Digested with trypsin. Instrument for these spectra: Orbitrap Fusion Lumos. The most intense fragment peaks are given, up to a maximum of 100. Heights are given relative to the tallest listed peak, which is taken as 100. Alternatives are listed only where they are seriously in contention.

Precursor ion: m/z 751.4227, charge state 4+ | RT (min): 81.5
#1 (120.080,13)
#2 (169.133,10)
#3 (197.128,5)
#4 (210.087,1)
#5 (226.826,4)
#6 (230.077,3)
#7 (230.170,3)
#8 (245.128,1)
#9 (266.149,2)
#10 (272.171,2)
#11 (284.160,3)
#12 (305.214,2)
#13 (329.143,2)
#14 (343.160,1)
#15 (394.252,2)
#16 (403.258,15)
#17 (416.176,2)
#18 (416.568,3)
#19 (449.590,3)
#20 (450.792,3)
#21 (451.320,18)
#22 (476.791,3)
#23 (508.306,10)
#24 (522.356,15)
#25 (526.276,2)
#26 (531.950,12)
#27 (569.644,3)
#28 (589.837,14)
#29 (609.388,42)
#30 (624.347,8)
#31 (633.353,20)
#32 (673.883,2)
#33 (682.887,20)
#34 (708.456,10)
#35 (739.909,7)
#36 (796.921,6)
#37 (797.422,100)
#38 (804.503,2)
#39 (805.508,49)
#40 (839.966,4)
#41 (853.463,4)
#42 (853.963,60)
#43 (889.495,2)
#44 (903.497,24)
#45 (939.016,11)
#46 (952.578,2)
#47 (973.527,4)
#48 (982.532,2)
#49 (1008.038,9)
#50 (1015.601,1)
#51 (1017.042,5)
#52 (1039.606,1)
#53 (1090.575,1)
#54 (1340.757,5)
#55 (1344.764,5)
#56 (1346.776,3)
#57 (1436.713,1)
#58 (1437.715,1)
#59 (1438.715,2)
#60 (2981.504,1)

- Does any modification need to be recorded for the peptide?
  Yes. On the peptide: a TMTpro tag on the N-terminus, a TMTpro tag on K2 and a TMTpro tag on K19.

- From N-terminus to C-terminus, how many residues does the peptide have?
  Length: 19 residues.

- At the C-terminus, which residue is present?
  It is lysine (K).

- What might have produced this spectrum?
  (+304.21)-YK(+304.21)DYSVNDLVASSFPVSAK(+304.21)
Confidence in the match: 0.99

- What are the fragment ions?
  451.32 [y1], 522.36 [y2], 609.39 [y3], 708.46 [y4], 805.51 [y5], 403.26 [y5^2], 952.58 [y6], 476.79 [y6^2], 1039.61 [y7], 450.79 [b2^2], 1015.60 [b3], 508.31 [b3^2], 589.84 [b4^2], 633.35 [b5^2], 682.89 [b6^2], 739.91 [b7^2], 797.42 [b8^2], 853.96 [b9^2], 903.50 [b10^2], 939.02 [b11^2], 982.53 [b12^2], 394.25 [y5-18^2], 624.35 [b5-18^2], 673.88 [b6-18^2], 973.53 [b12-18^2], 1017.04 [b13-18^2], 1090.58 [b14-18^2], 169.13 [internal-PV-28], 197.13 [internal-PV], 230.08 [internal-ND], 245.13 [internal-FP], 266.15 [internal-PVS-18], 284.16 [internal-PVS], 329.14 [internal-VND], 343.16 [internal-NDL], 416.18 [internal-SVND], 120.08 [immonium F], 305.21 [tag ion]